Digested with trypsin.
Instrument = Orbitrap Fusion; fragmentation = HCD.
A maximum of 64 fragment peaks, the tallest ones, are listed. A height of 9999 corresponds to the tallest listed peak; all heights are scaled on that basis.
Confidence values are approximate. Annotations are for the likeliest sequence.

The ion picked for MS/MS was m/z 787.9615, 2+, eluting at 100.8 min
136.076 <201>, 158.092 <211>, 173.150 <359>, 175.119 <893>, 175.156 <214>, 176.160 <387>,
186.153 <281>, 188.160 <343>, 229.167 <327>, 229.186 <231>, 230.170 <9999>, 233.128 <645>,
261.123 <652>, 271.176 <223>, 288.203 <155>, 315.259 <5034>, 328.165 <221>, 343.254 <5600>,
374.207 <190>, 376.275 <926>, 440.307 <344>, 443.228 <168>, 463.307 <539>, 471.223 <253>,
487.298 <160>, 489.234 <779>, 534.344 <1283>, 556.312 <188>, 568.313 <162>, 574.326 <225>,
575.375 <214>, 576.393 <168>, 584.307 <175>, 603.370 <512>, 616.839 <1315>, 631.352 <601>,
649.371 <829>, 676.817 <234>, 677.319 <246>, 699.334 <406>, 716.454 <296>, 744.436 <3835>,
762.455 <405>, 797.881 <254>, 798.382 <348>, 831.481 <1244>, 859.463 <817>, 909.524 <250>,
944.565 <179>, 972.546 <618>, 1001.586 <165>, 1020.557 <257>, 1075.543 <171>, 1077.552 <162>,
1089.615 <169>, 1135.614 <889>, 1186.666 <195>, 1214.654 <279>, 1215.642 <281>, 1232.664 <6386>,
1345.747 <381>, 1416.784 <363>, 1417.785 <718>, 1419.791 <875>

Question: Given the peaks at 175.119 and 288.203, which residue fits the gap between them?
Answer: With a residue mass of 113.084, leucine or isoleucine (L/I) matches the gap of 113.084.

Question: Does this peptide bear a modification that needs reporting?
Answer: Yes. Modification(s): a TMT 6/10/11-plex tag on the N-terminus.

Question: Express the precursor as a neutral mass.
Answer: The expression (m/z − 1.00728) × 2 evaluates to 1573.908 Da.

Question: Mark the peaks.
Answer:
- 136.08: imm Y
- 158.09: y1-NH3
- 175.12: y1
- 230.17: whole tag
- 233.13: internal-PY-CO
- 261.12: internal-PY
- 271.18: y2-NH3
- 288.20: y2
- 315.26: a1
- 343.25: b1
- 374.21: internal-PYI
- 440.31: b2
- 487.30: y4
- 489.23: internal-PYID
- 568.31: y10²⁺
- 574.33: y5
- 575.38: a3
- 603.37: b3
- 616.84: y11²⁺
- 631.35: y6
- 716.45: b4
- 744.44: y7
- 831.48: b5
- 859.46: y8
- 944.57: b6
- 972.55: y9
- 1001.59: b7
- 1135.61: y10
- 1214.65: y11-H2O
- 1215.64: y11-NH3
- 1232.66: y11

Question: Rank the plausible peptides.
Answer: (+229.16)-LPYIDLGSAQIR
Confidence: almost certain

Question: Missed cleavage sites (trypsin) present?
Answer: The peptide contains none.

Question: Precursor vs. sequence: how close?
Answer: Theoretical m/z = 787.9588, thus error = +3.4 ppm.

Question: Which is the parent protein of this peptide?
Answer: HL01515p (Dmel\CG5973, Q9VM11), residues 14 to 25.